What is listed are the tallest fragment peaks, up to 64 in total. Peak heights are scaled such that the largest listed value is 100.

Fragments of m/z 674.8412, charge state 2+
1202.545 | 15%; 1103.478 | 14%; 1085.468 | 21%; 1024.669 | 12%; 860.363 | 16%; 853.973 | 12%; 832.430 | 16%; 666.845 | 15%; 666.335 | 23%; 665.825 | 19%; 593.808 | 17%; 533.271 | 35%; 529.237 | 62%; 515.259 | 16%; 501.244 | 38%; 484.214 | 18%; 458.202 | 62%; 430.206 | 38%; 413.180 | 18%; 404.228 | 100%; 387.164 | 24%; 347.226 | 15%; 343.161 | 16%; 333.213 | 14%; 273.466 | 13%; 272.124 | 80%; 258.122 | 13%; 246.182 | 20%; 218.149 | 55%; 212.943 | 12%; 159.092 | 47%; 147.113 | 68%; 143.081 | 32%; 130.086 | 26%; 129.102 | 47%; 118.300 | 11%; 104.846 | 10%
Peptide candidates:
1) ASDRTAEEGVSVK 90%
Modified residues: none; Theoretical neutral mass: 1347.6630 Da; Intensity explained: 32%; Backbone bonds with an ion: 5 of 12; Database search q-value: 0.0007; Species: Bacillus atrophaeus; Stretches of unproven order: A1-R4, T5-E8, G9-V10
Annotated peaks: y1 147.11; y2 246.18; y3 333.21; b4 430.21; b8 860.36; b11 1103.48; b12 1202.55; y1-H2O 129.10; y1-NH3 130.09; b4-NH3 413.18; b11-H2O 1085.47; parent-H2O++ 665.83; parent-NH3++ 666.34

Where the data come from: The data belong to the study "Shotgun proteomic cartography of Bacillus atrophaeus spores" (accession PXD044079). Species: Bacillus atrophaeus ATCC 9372. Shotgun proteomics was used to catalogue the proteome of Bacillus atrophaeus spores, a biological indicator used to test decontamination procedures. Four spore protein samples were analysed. Experimental condition: strain: ATCC 9372; material: spores; extract: SDS-PAGE single band, trypsin digest. The digesting enzyme was trypsin. The mass spectrometer was Q Exactive HF.